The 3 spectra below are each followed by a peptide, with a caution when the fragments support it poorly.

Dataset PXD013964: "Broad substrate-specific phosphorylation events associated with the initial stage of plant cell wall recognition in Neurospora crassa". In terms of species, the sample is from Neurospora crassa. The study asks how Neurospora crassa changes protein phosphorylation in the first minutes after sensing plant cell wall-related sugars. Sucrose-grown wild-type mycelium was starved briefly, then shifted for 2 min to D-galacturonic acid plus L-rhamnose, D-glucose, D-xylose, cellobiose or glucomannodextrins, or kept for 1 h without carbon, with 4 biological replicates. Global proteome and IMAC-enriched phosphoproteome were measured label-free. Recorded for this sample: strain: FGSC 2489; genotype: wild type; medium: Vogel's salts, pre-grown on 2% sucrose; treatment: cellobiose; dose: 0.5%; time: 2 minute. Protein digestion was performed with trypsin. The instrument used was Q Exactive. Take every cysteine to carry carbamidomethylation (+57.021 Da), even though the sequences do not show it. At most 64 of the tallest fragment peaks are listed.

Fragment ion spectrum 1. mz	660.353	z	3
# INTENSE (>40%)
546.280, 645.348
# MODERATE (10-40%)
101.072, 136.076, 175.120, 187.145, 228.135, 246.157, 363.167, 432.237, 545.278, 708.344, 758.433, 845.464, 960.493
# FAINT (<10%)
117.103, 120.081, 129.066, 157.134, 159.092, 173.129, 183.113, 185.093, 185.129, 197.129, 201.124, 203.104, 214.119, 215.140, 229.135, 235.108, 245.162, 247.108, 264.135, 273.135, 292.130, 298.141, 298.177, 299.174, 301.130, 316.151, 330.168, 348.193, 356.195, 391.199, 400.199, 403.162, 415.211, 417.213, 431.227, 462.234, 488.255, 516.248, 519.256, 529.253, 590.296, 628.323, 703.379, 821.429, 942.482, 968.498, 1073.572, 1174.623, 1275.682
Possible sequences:
1. GAVQYALTTLDSIVNWAR as its M+1 isotope (near certain, 99%)
Share of listed intensity explained: 86%
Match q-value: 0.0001
Assignments:
101.072: a2
129.066: b2
136.076: immonium Y
157.134: internal-AL-CO
159.092: immonium W
173.129: internal-SI-CO
175.120: y1
183.113: internal-SI-H2O
185.093: internal-TT-H2O
185.129: internal-AL
187.145: internal-LT-CO
197.129: internal-LT-H2O
201.124: internal-SI
203.104: internal-TT
214.119: internal-VN
215.140: internal-LT
228.135: b3
235.108: internal-YA
246.157: y2
264.135: internal-QY-CO
273.135: internal-NW-CO
292.130: internal-QY
298.141: internal-LDS-H2O
299.174: internal-AVQ
301.130: internal-NW
316.151: internal-LDS
330.168: internal-TLD
348.193: internal-YAL
356.195: b4
363.167: internal-QYA
391.199: internal-VQY
400.199: internal-VNW
415.211: y3-NH3
432.237: y3
462.234: internal-AVQY
519.256: b5
529.253: y4-NH3
546.280: y4
590.296: b6
628.323: y5-NH3
645.348: y5
703.379: b7
758.433: y6
845.464: y7
942.482: y8-H2O
960.493: y8
1073.572: y9
1174.623: y10
1275.682: y11

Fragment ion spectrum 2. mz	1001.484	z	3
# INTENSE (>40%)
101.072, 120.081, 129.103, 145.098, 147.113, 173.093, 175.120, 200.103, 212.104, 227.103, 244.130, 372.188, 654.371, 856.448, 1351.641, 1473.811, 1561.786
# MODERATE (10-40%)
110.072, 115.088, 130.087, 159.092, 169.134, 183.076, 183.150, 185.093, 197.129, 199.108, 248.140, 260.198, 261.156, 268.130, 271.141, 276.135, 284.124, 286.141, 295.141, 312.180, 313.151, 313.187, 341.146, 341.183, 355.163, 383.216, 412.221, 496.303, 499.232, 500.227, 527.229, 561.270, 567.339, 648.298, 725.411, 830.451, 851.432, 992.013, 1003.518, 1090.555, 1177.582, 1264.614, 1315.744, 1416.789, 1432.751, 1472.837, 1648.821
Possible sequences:
1. TAAQFSVSPSTFQSPISSSSFMASALAHR as its M+2 isotope (likely, 65%)
2. TAAQFSVSPSTFQ(deam)SPISSSSFMASALAHR as its M+1 isotope (long shot, 30%)
Either deamidation, or the instrument picked a heavier isotope.
Assignments (first sequence):
101.072: immonium Q
110.072: immonium H
120.081: immonium F
145.098: a2
173.093: b2
175.120: y1
185.093: internal-SP
200.103: internal-AQ
244.130: b3
248.140: internal-QF-CO
268.130: internal-PST-H2O
271.141: internal-AAQ
276.135: internal-QF
286.141: internal-PST
295.141: internal-QSP-H2O
312.180: y2
313.151: internal-QSP
355.163: b4-NH3
372.188: b4
383.216: y3
496.303: y4
561.270: internal-PSTFQ
567.339: y5
648.298: internal-PSTFQS
654.371: y6
725.411: y7
856.448: y8
1003.518: y9
1090.555: y10
1177.582: y11
1264.614: y12
1351.641: y13
1561.786: y15
1648.821: y16

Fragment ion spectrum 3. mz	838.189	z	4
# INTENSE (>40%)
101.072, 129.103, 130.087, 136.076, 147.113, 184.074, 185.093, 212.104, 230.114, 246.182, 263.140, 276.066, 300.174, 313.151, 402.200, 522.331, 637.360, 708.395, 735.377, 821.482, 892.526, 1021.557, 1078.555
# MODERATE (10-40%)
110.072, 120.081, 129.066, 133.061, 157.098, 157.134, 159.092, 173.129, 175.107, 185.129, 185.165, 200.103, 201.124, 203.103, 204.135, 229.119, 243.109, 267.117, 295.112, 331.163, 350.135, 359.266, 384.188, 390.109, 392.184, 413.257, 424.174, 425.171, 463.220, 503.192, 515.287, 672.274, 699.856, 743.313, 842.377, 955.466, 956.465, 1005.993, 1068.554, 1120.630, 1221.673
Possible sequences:
1. TTQAILVAHYGENAVAGNSTQTVEALADYLVK as its M+2 isotope (very likely, 90%)
2. TTQAILVAHYGENAVAGN(deam)STQTVEALADYLVK as its M+1 isotope (long shot, 5%)
Either deamidation, or the instrument picked a heavier isotope.
Share of listed intensity explained: 67%
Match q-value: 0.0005
Assignments (first sequence):
101.072: immonium Q
110.072: immonium H
129.066: internal-AG
129.103: y1-H2O
130.087: y1-NH3
136.076: immonium Y
147.113: y1
157.134: internal-AI-CO
173.129: internal-TV-CO
175.107: a2
185.093: b2-H2O
185.129: internal-AI
200.103: internal-QA
201.124: internal-TV
203.103: b2
212.104: internal-TQ-H2O
229.119: internal-VE
230.114: internal-TQ
243.109: internal-AGN
246.182: y2
313.151: b3-H2O
331.163: b3
350.135: internal-YGE
359.266: y3
384.188: b4-H2O
392.184: internal-DYL
402.200: b4
463.220: internal-LADY
515.287: b5
522.331: y4
637.360: y5
699.856: b13(2+)
708.395: y6
735.377: b14(2+)
821.482: y7
892.526: y8
1021.557: y9
1120.630: y10
1221.673: y11